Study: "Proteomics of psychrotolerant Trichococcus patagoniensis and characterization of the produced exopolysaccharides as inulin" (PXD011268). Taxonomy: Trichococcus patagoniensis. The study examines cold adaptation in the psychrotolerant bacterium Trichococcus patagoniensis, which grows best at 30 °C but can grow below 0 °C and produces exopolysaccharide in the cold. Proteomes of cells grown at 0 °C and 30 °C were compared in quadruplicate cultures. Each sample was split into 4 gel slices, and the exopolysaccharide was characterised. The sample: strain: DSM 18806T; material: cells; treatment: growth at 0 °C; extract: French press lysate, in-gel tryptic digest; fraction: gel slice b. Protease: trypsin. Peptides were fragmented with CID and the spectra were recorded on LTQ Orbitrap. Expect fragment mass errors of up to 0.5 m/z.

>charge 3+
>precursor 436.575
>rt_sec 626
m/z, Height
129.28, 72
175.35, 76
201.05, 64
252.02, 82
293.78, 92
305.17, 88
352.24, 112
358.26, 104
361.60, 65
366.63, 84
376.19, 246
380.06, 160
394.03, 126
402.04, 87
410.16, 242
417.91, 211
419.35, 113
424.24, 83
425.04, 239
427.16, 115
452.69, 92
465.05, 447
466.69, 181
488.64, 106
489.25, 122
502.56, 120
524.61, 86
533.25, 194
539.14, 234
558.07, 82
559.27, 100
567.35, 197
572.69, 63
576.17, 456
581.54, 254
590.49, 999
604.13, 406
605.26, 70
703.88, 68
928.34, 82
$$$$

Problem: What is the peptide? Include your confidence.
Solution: GANHPVKDLATGK (secure, 99%)

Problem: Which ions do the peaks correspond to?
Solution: 590.49 = y11(2+); 576.17 = b6; 465.05 = y9(2+); 604.13 = y6; 581.54 = b12(2+) or y11-H2O(2+); 376.19 = y4; 410.16 = b8(2+); 533.25 = y10(2+); 466.69 = b9(2+); 380.06 = b4; 394.03 = y11(3+); 489.25 = y5; 502.56 = b10(2+); 293.78 = y6-H2O(2+); 305.17 = y3; 366.63 = y7(2+); 928.34 = y9; 605.26 = y6 isotope

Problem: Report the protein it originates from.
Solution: Carbamoyl phosphate synthase small chain (carA, A0A2T5IN89), residues 273 to 285.